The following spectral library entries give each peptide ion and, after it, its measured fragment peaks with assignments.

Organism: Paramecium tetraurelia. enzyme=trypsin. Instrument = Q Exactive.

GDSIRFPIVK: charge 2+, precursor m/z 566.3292
mz 101.08 intens 8;
mz 104.06 intens 12;
mz 110.07 intens 15;
mz 120.08 intens 16 "imm. F";
mz 122.08 intens 18;
mz 127.05 intens 3;
mz 129.10 intens 92 "y1-H2O";
mz 130.09 intens 41 "y1-NH3";
mz 136.08 intens 37;
mz 147.11 intens 63 "y1";
mz 157.13 intens 19;
mz 173.07 intens 7;
mz 175.12 intens 3;
mz 177.06 intens 4;
mz 183.15 intens 5;
mz 185.13 intens 12;
mz 193.10 intens 3;
mz 196.14 intens 3;
mz 197.06 intens 5;
mz 201.12 intens 5;
mz 226.12 intens 3;
mz 228.17 intens 7 "y2-H2O";
mz 231.04 intens 5;
mz 239.09 intens 9;
mz 246.18 intens 33 "y2";
mz 249.05 intens 100;
mz 251.08 intens 12;
mz 253.09 intens 8;
mz 262.14 intens 7;
mz 267.07 intens 99;
mz 268.15 intens 16;
mz 289.05 intens 15;
mz 321.13 intens 36;
mz 333.01 intens 3;
mz 338.68 intens 6 "b6++";
mz 364.21 intens 3;
mz 366.22 intens 3;
mz 373.20 intens 9;
mz 378.20 intens 5 "b7-H2O++";
mz 387.20 intens 31 "b7++";
mz 393.30 intens 6;
mz 429.74 intens 22;
mz 443.75 intens 3 "b8++";
mz 480.31 intens 13 "y8++";
mz 513.32 intens 20;
mz 519.20 intens 13;
mz 520.25 intens 4;
mz 529.27 intens 14 "b5";
mz 641.32 intens 3;
mz 648.34 intens 12;
mz 650.38 intens 5;
mz 659.31 intens 3 "b6-NH3";
mz 676.34 intens 27 "b6";
mz 686.43 intens 9;
mz 714.44 intens 12;
mz 721.41 intens 6;
mz 761.40 intens 4;
mz 785.50 intens 6;
mz 813.49 intens 6;
mz 833.44 intens 3;
mz 858.48 intens 59 "a8";
mz 886.48 intens 89 "b8";
mz 957.55 intens 41 "a9";
mz 985.55 intens 34 "b9"
Match probability: 98%

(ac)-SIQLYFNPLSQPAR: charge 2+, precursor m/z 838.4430
mz 101.07 intens 10 "imm. Q";
mz 106.75 intens 5;
mz 110.07 intens 11;
mz 120.08 intens 16 "imm. F";
mz 122.08 intens 14;
mz 123.76 intens 6;
mz 129.10 intens 35;
mz 130.08 intens 5;
mz 131.99 intens 6;
mz 133.08 intens 15;
mz 136.08 intens 42 "imm. Y";
mz 144.06 intens 10;
mz 159.09 intens 9;
mz 173.13 intens 16;
mz 173.88 intens 5;
mz 175.12 intens 30 "y1";
mz 191.06 intens 11;
mz 192.19 intens 5;
mz 197.13 intens 8;
mz 202.08 intens 7;
mz 225.12 intens 53 "b2-H2O";
mz 242.15 intens 57 "IQ internal";
mz 243.13 intens 36 "b2";
mz 245.73 intens 10;
mz 251.07 intens 8;
mz 260.16 intens 13;
mz 262.09 intens 11;
mz 276.71 intens 7;
mz 333.12 intens 8;
mz 343.21 intens 52 "y3";
mz 352.25 intens 26;
mz 371.19 intens 93 "b3";
mz 471.10 intens 8;
mz 481.80 intens 10;
mz 484.28 intens 80 "b4";
mz 558.31 intens 11 "y5";
mz 607.09 intens 9;
mz 647.34 intens 10 "b5";
mz 668.77 intens 10;
mz 686.99 intens 12;
mz 768.43 intens 84 "y7";
mz 779.37 intens 9;
mz 782.81 intens 9;
mz 815.37 intens 9;
mz 833.21 intens 10;
mz 840.08 intens 9;
mz 854.39 intens 9;
mz 882.48 intens 64 "y8";
mz 901.52 intens 13;
mz 959.50 intens 15;
mz 1029.54 intens 87 "y9";
mz 1192.60 intens 100 "y10";
mz 1305.68 intens 26 "y11"
Match probability: 99%

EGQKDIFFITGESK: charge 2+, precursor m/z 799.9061
mz 101.07 intens 24 "imm. Q";
mz 102.05 intens 5;
mz 110.07 intens 7;
mz 118.93 intens 5;
mz 120.08 intens 11 "imm. F";
mz 122.08 intens 53;
mz 129.10 intens 100 "y1-H2O";
mz 130.04 intens 2;
mz 136.08 intens 11;
mz 144.06 intens 30;
mz 147.11 intens 13 "y1";
mz 151.31 intens 5;
mz 186.09 intens 9 "GQ internal";
mz 206.02 intens 7;
mz 216.13 intens 13 "y2-H2O";
mz 234.15 intens 51 "y2";
mz 240.13 intens 12;
mz 242.21 intens 6;
mz 244.17 intens 7;
mz 249.05 intens 10;
mz 251.17 intens 13;
mz 279.10 intens 8;
mz 297.12 intens 10 "b3-H2O";
mz 315.13 intens 9 "b3";
mz 321.13 intens 40;
mz 344.15 intens 6;
mz 408.14 intens 9;
mz 420.21 intens 35 "y4";
mz 443.18 intens 7;
mz 521.25 intens 58 "y5";
mz 540.24 intens 40 "b5-H2O";
mz 634.34 intens 34 "y6";
mz 652.37 intens 8;
mz 686.99 intens 24;
mz 718.78 intens 7;
mz 770.35 intens 7;
mz 781.41 intens 39 "y7";
mz 791.40 intens 40 "precursor-NH3++";
mz 928.47 intens 49 "y8";
mz 947.43 intens 8;
mz 1041.55 intens 9 "y9";
mz 1156.59 intens 43 "y10";
mz 1284.68 intens 13 "y11"
Match probability: 99%

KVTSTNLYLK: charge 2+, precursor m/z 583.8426
mz 101.10 intens 4;
mz 104.05 intens 8;
mz 110.07 intens 13;
mz 119.05 intens 2;
mz 129.10 intens 100 "y1-H2O";
mz 130.09 intens 11 "y1-NH3";
mz 136.08 intens 36 "imm. Y";
mz 147.11 intens 18 "y1";
mz 181.08 intens 4;
mz 183.15 intens 7;
mz 201.11 intens 5;
mz 210.16 intens 3;
mz 211.14 intens 2 "b2-NH3";
mz 225.10 intens 5;
mz 226.12 intens 5;
mz 228.16 intens 5;
mz 229.07 intens 3;
mz 235.08 intens 2;
mz 236.07 intens 4;
mz 244.13 intens 3;
mz 247.10 intens 3;
mz 251.10 intens 5;
mz 253.09 intens 20;
mz 260.20 intens 6 "y2";
mz 262.14 intens 16;
mz 292.17 intens 4;
mz 333.01 intens 4;
mz 350.11 intens 2;
mz 359.15 intens 2;
mz 368.13 intens 7;
mz 377.17 intens 4;
mz 407.19 intens 2;
mz 416.19 intens 2;
mz 423.26 intens 6 "y3";
mz 425.14 intens 2;
mz 449.69 intens 4;
mz 474.16 intens 4;
mz 481.20 intens 3;
mz 492.19 intens 4;
mz 517.26 intens 4;
mz 522.20 intens 3;
mz 540.17 intens 4;
mz 575.33 intens 4 "precursor-NH3++";
mz 589.21 intens 5;
mz 596.23 intens 2;
mz 607.22 intens 14;
mz 631.35 intens 2 "b6";
mz 637.24 intens 3;
mz 659.28 intens 3;
mz 716.32 intens 3;
mz 735.31 intens 5;
mz 744.42 intens 6 "b7";
mz 751.41 intens 4;
mz 831.32 intens 4;
mz 838.47 intens 7 "y7";
mz 898.38 intens 2;
mz 907.50 intens 3 "b8";
mz 921.50 intens 2 "y8-H2O";
mz 939.51 intens 36 "y8";
mz 946.35 intens 2;
mz 1013.41 intens 2;
mz 1020.57 intens 2 "b9";
mz 1038.58 intens 14 "y9";
mz 1059.42 intens 2
Match probability: 99%

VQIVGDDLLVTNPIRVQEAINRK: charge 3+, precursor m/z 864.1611
mz 104.07 intens 2;
mz 106.92 intens 1;
mz 108.72 intens 1;
mz 111.42 intens 1;
mz 117.10 intens 7;
mz 122.08 intens 16;
mz 129.10 intens 2 "y1-H2O";
mz 130.08 intens 1 "y1-NH3";
mz 144.06 intens 2;
mz 147.11 intens 2 "y1";
mz 179.93 intens 1;
mz 185.16 intens 4;
mz 187.11 intens 2;
mz 196.14 intens 1;
mz 200.14 intens 2 "a2";
mz 211.11 intens 13 "b2-NH3";
mz 213.16 intens 2 "IV internal";
mz 214.15 intens 1;
mz 228.14 intens 58 "b2";
mz 341.22 intens 21 "b3";
mz 348.22 intens 11;
mz 440.29 intens 2 "b4";
mz 469.17 intens 7;
mz 566.70 intens 2;
mz 601.38 intens 2 "y5";
mz 645.43 intens 2;
mz 662.40 intens 3 "y11++";
mz 686.99 intens 6;
mz 719.42 intens 2 "y12++";
mz 748.46 intens 2;
mz 769.94 intens 6 "y13++";
mz 819.48 intens 10 "y14++";
mz 825.23 intens 4;
mz 876.02 intens 8 "y15++";
mz 932.56 intens 19 "y16++";
mz 983.64 intens 2;
mz 990.07 intens 22 "y17++";
mz 1012.04 intens 15;
mz 1047.58 intens 8 "y18++";
mz 1061.57 intens 8;
mz 1067.08 intens 5 "y19-H2O++";
mz 1076.10 intens 100 "y19++";
mz 1086.47 intens 2;
mz 1088.66 intens 2;
mz 1117.62 intens 4;
mz 1125.63 intens 88 "y20++";
mz 1173.16 intens 6 "y21-H2O++";
mz 1182.18 intens 95 "y21++";
mz 1237.68 intens 2 "y22-NH3++";
mz 1606.76 intens 7
Match probability: 99%

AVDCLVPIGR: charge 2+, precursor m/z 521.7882
mz 110.07 intens 50;
mz 120.08 intens 7;
mz 122.08 intens 4;
mz 143.12 intens 75 "a2";
mz 149.04 intens 15;
mz 150.05 intens 3;
mz 151.04 intens 4;
mz 167.06 intens 41;
mz 168.05 intens 7;
mz 169.05 intens 12;
mz 171.11 intens 27 "b2";
mz 175.12 intens 14 "y1";
mz 183.15 intens 6;
mz 190.08 intens 4;
mz 197.11 intens 5;
mz 211.16 intens 6;
mz 219.04 intens 9;
mz 223.07 intens 9;
mz 225.08 intens 25;
mz 232.14 intens 3 "y2";
mz 239.11 intens 12;
mz 241.09 intens 5;
mz 276.15 intens 4;
mz 281.05 intens 9;
mz 282.05 intens 5;
mz 283.05 intens 7;
mz 285.11 intens 4;
mz 286.14 intens 11 "b3";
mz 288.14 intens 3;
mz 299.06 intens 93;
mz 301.06 intens 89;
mz 304.14 intens 4;
mz 318.11 intens 5 "VDC internal";
mz 324.13 intens 5;
mz 332.13 intens 15 "DCL internal";
mz 344.98 intens 15;
mz 345.97 intens 11;
mz 346.97 intens 26;
mz 359.01 intens 14;
mz 360.03 intens 6;
mz 361.03 intens 19;
mz 389.15 intens 8 "b4";
mz 403.16 intens 7;
mz 415.04 intens 4;
mz 416.04 intens 8;
mz 417.03 intens 19;
mz 424.27 intens 4 "y4-H2O";
mz 425.25 intens 14 "y4-NH3";
mz 431.20 intens 5 "VDCL internal";
mz 442.28 intens 81 "y4";
mz 474.24 intens 4 "a5";
mz 492.29 intens 21;
mz 502.23 intens 6 "b5";
mz 513.28 intens 13 "precursor-NH3++";
mz 541.35 intens 34 "y5";
mz 607.32 intens 5;
mz 654.43 intens 18 "y6";
mz 720.40 intens 11;
mz 757.44 intens 34 "y7";
mz 819.47 intens 18;
mz 854.45 intens 4 "y8-H2O";
mz 872.47 intens 100 "y8";
mz 906.50 intens 32;
mz 916.49 intens 9
Match probability: 99%